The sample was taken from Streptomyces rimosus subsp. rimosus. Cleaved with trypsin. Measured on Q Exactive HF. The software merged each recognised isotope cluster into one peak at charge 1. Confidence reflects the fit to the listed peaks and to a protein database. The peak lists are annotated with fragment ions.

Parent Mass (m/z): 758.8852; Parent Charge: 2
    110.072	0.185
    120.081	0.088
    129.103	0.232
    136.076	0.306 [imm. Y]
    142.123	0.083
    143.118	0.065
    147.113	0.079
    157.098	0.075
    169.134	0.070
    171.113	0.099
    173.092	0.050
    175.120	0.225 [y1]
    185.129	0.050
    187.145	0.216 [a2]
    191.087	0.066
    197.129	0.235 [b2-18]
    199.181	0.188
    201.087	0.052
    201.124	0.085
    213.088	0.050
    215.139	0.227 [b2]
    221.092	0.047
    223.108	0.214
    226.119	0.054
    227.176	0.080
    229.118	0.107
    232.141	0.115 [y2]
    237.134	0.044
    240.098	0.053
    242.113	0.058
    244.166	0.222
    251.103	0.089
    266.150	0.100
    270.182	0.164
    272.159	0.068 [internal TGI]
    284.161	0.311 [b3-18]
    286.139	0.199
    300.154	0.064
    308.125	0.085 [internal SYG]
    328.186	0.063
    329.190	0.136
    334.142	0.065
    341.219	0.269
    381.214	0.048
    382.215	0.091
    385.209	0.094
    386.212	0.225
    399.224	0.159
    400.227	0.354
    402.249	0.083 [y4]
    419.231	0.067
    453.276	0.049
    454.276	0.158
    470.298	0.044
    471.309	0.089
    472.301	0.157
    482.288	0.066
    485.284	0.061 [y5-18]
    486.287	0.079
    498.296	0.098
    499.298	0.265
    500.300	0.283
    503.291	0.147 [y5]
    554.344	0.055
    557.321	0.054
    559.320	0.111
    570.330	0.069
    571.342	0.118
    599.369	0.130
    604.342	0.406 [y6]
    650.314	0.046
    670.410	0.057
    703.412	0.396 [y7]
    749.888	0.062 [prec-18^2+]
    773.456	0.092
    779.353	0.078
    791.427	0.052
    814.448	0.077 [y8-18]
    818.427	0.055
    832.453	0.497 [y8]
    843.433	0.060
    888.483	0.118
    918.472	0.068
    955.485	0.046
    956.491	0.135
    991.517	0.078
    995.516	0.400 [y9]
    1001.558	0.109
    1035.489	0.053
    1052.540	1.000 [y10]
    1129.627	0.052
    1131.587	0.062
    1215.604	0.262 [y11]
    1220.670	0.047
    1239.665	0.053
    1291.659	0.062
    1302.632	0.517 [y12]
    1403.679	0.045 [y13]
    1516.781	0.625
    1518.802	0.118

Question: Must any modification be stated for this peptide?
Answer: Negative.

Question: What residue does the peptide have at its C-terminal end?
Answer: Arginine, R.

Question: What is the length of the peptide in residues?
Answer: It contains 14 residues.

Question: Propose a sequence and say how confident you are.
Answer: LTSYGYEVTTGIGR
Probability: 99%

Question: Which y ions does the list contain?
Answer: y1, y2, y4, y5, y6, y7, y8, y9, y10, y11, y12 and y13.

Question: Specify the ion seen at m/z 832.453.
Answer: The identity of the m/z 832.453 peak is y8: the last 8 residues (EVTTGIGR), charge 1+.

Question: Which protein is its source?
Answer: Hydrolase YxeP (yxeP3, A0ABY3Z4G2), residues 48 to 61.